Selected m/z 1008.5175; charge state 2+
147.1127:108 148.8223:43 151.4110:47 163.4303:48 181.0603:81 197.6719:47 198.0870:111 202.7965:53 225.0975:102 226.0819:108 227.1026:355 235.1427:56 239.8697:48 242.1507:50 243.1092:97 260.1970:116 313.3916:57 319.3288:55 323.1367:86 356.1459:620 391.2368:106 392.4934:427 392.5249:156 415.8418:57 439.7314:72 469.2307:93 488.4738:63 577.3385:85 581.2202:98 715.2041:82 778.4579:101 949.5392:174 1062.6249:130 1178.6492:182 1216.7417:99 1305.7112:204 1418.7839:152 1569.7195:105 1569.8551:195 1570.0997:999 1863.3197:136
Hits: {"QNPEEIQDLTASISVMLK": 0.99}
Formula: C86H146N22O31S; Theoretical neutral mass: 2015.0245 Da; Precursor mass error: -2.0 ppm; Bond coverage: 9 of 17; Protein match: HAMP domain-containing protein (A0A5K4F9F2); Location: 14-31; Order taken from the database: Q1-N2, P3-E5, Q7-D8, T10-I13, S14-V15
Marked peaks:
mz,ion
147.1127,y1
225.0975,b2-H2O
226.0819,b2-NH3
243.1092,b2
260.1970,y2
323.1367,b3-NH3
356.1459,internal-PEE
391.2368,y3
469.2307,internal-PEEI
577.3385,y5
581.2202,b5-NH3
949.5392,y9
1062.6249,y10
1305.7112,y12
1418.7839,y13

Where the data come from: The sample material stems from Schistosoma mansoni. Conditions of this sample: material: esophageal fragment; time: adult, 45 days after mouse infection. Proteins were cut into peptides with trypsin.